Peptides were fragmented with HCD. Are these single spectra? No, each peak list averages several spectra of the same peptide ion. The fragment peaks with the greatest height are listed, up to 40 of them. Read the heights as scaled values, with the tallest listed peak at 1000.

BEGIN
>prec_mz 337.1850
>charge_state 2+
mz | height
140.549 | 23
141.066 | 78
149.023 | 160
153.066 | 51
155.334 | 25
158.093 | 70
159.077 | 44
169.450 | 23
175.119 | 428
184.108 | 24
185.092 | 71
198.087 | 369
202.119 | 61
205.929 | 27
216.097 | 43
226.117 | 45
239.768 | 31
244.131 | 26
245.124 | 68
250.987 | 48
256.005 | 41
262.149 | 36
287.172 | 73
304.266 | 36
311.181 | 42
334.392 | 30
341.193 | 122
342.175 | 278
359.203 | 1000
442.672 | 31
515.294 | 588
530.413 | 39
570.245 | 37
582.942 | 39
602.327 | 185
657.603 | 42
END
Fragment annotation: {"b2-18": 141.066, "y1-17": 158.093, "b2": 159.077, "y1": 175.119, "int PS": 185.092, "b3-18": 198.087, "b3": 216.097, "int SGV-18": 226.117, "int SGV": 244.131, "y2-17": 245.124, "y2": 262.149, "y3-18": 341.193, "y3-17": 342.175, "y3": 359.203, "y5": 515.294, "y6": 602.327}
Shortlist:
  ASGVPSR - very strong, 99%
Elemental formula: C27H48N10O10
Calculated mass: 672.3555 Da